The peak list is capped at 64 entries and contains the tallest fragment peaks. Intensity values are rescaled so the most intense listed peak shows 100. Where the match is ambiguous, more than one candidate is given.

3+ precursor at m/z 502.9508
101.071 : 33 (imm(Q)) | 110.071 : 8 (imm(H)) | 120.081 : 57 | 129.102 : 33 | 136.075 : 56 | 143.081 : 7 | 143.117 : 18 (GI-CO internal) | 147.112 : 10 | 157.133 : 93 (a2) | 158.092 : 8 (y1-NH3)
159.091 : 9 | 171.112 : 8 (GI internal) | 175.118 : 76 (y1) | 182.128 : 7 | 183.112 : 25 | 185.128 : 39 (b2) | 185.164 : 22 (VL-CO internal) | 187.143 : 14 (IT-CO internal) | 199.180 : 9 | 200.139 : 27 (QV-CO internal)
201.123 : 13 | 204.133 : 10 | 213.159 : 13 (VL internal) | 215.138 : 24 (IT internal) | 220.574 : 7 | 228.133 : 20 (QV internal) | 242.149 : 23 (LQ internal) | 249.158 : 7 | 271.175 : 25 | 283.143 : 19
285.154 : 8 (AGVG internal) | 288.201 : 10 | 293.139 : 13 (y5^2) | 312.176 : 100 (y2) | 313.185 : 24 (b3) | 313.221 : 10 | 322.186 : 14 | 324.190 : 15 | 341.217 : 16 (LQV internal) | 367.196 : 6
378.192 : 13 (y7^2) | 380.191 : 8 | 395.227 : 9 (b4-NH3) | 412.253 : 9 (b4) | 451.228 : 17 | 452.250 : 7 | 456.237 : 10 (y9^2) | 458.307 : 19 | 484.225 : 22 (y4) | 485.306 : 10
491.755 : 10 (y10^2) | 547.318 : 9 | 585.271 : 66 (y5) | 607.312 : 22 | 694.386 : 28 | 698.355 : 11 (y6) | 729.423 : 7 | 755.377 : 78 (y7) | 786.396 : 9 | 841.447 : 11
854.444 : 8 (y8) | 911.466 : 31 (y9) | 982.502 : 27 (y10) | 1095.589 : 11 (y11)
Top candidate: ALQVLAGVGITGDHR
Reliability: 0.99
Could also be: none
Chemical formula: C65H111N21O20 | Calculated monoisotopic mass: 1505.8314 Da | Mass error: -0.6 ppm | Bonds covered: 12 of 14 | Neutral mass: 1505.831 Da | Stretches of unproven order: A1-L2, G12-D13

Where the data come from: Calculus prewashed and demineralised in EDTA or HCl; pellet extracted with GuHCl; soluble/insoluble fractions processed by 3 kDa ultrafiltration, acetone precipitation or SP3 beads; reduced, alkylated, trypsin digested, C18 zip-tip desalted; LC-MS/MS on Orbitrap Elite or Q Exactive. The proteins underwent trypsin digestion.